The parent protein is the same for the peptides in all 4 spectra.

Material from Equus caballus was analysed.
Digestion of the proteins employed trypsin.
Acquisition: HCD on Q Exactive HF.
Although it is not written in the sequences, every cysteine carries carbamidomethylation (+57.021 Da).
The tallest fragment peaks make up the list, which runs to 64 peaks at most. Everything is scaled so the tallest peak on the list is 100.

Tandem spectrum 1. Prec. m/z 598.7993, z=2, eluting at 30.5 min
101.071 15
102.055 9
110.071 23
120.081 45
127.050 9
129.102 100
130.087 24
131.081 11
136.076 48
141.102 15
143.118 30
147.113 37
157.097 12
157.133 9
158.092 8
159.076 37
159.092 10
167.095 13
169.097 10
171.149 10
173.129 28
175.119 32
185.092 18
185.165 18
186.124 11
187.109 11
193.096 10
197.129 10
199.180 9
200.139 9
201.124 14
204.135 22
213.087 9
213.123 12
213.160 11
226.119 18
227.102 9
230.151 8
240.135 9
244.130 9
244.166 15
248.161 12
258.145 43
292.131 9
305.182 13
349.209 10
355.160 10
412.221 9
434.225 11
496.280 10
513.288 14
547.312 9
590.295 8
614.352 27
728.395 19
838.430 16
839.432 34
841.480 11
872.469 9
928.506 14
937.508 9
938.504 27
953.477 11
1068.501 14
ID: KDAEAWFTTK
Confidence: 99%
What each peak is:
102.055	imm E
120.081	imm F
129.102	y1-H2O
130.087	y1-NH3
147.113	y1
159.092	imm W
226.119	b2-H2O
227.102	b2-NH3
230.151	y2-H2O
244.130	b2
248.161	y2
349.209	y3
496.280	y4
953.477	y8
1068.501	y9
Probably mixed in: TGVVYQIEGTK, 2+, precursor 597.82. Ions: b2 159.076, b3 258.145, y3 305.182, y4 434.225, y5 547.312, y7 838.430

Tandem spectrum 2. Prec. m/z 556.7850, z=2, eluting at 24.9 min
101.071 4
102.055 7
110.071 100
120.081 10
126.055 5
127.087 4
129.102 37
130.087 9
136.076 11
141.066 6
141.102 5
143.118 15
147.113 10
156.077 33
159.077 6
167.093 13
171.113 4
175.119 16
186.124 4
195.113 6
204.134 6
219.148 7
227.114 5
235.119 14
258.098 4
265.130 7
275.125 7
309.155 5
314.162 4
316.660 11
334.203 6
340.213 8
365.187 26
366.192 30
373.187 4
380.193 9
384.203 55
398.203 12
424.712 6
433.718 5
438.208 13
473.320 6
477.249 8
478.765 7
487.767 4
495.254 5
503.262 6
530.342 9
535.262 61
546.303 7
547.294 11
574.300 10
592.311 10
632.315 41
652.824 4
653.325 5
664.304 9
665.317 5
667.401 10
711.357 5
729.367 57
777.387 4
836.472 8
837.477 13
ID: FVHPPPPNAH
Confidence: 99%
What each peak is:
110.071	imm H
120.081	imm F
156.077	y1
195.113	int PP
219.148	a2
227.114	y2
235.119	int HP
309.155	int PPN
316.660	y6++
365.187	y7++
366.192	b3-H2O
380.193	int PPNA
384.203	b3
433.718	y8++
438.208	y4
477.249	int PPPNA
503.262	int PPPPN
535.262	y5
574.300	int PPPPNA
632.315	y6
729.367	y7

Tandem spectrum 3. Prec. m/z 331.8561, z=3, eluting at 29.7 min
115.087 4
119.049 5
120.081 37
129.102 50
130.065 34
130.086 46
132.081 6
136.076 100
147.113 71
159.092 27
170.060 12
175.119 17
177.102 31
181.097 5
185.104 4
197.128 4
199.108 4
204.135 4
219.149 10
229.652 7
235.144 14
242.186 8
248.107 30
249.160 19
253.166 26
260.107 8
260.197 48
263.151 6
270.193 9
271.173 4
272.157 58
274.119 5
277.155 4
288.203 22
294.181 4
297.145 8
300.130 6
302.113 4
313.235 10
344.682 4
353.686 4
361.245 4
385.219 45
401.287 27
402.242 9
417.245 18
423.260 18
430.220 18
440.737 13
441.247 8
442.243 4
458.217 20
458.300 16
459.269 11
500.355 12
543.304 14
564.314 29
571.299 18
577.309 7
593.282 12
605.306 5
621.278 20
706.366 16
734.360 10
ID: IRDWYLK
Confidence: 99%
What each peak is:
129.102	y1-H2O
130.086	y1-NH3
136.076	imm Y
147.113	y1
159.092	imm W
242.186	y2-H2O
249.160	int YL-CO
253.166	b2-NH3
260.197	y2
270.193	b2
274.119	int DW-CO
277.155	int YL
302.113	int DW
385.219	b3
423.260	y3
440.737	y6++
458.217	int RDW
543.304	a4
571.299	b4
621.278	int RDWY
706.366	a5
734.360	b5

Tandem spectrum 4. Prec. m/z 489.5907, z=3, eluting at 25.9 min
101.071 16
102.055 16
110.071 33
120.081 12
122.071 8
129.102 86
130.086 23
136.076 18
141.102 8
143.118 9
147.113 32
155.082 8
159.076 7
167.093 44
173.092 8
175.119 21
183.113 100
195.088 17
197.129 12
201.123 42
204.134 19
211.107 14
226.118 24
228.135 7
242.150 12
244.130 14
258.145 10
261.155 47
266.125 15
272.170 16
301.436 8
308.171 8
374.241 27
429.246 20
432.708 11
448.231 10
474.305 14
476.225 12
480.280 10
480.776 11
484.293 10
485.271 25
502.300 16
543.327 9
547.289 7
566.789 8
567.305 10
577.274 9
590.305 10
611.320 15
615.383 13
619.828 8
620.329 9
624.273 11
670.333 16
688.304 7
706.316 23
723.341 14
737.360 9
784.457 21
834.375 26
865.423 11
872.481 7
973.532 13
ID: EVAGHTEQLQINK
Confidence: 99%
What each peak is:
101.071	imm Q
102.055	a1
110.071	imm H
129.102	y1-H2O
130.086	y1-NH3
147.113	y1
201.123	a2
211.107	b2-H2O
228.135	int VAG
244.130	y2-NH3
261.155	y2
266.125	int AGH
374.241	y3
476.225	b5-H2O
485.271	y4-NH3
502.300	y4
547.289	y9-NH3++
577.274	b6-H2O
611.320	y11-NH3++
615.383	y5
619.828	y11++
620.329	y11++ isotope
706.316	b7-H2O
834.375	b8-H2O
872.481	y7
973.532	y8

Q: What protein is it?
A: Keratin, type I cytoskeletal 19 (A0A3Q2L5E0).

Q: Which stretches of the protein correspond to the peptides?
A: IRDWYLK (112-118), KDAEAWFTTK (265-274), EVAGHTEQLQINK (281-293), FVHPPPPNAH (391-400).

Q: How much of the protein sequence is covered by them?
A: A total of 40 of 400 residues (10%).